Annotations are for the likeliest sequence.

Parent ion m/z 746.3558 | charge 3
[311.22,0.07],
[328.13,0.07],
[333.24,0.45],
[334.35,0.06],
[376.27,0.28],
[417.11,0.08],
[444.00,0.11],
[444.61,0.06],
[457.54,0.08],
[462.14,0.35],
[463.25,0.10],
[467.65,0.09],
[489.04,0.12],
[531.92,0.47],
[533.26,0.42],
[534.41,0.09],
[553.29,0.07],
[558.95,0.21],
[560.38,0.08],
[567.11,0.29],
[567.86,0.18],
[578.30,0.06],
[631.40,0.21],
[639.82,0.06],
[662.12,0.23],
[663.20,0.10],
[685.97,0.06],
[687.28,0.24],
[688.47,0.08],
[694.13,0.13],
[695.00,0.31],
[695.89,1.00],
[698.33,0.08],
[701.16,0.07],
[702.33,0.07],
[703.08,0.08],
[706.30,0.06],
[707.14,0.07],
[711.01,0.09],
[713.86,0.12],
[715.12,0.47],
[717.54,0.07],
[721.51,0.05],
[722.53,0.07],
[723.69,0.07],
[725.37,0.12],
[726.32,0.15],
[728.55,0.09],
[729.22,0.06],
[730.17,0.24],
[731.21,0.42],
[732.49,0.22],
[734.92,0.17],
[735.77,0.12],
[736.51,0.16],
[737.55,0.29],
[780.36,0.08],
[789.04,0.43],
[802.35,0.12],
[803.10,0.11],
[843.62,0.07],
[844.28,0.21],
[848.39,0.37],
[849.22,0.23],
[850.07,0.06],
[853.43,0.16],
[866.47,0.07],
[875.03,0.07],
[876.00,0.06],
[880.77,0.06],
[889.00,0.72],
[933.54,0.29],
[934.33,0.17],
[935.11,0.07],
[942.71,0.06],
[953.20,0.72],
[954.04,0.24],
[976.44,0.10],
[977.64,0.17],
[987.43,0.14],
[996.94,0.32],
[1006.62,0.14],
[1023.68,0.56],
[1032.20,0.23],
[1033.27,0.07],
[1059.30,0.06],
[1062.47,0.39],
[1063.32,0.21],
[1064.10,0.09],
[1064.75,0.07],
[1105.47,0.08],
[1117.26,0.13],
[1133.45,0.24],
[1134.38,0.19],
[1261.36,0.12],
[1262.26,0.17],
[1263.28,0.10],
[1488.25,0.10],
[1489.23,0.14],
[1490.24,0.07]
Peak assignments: {"y3 +SAR": 333.24, "y4 +E": 462.14, "y5 +A": 533.26, "y6 +E": 662.12, "y8 +VS": 848.39, "y9 +Q": 976.44, "y9²⁺": 489.04, "b4": 687.28, "b5 +D": 802.35, "b6 +M": 933.54, "b7 +E": 1062.47, "b7²⁺": 531.92, "b8 +A": 1133.45, "b9²⁺ +Q": 631.40, "b15²⁺": 953.20, "b16²⁺ +S": 996.94, "b17²⁺ +A": 1032.20, "b16-H2O²⁺": 987.43, "a8": 1105.47, "y4 M+1": 463.25, "y5 M+1": 534.41, "y6 M+1": 663.20, "b4 M+1": 688.47, "y8 M+1": 849.22, "b7 M+1": 1063.32, "b8 M+1": 1134.38}
Best candidate: [+229.1629]-SELQDMEAQQVSEAESAR
How sure: 99%
Not ruled out: none close
PTMs: a TMT 6/10/11-plex tag on the N-terminus; Chemical formula: C87[13C]4H150N25[15N]O37S; Monoisotopic mass: 2236.0480 Da; Backbone bonds with an ion: 13 of 17; Protein: Golgin subfamily A member 5 (Golga5, Q9QYE6); Location: 492-509

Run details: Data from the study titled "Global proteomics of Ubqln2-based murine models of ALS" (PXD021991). The study covers Homo sapiens and Mus musculus. Recorded for this sample: material: hippocampus; tmt channels: Ubqln2 knockout and wild type littermates mixed; method: TMT10-plex SPS-MS3, Orbitrap Fusion; fraction: 4. Peptides were generated by digestion with trypsin. Method used for fragmentation: CID. Fragments were measured at unit resolution, so match them within 0.5 m/z.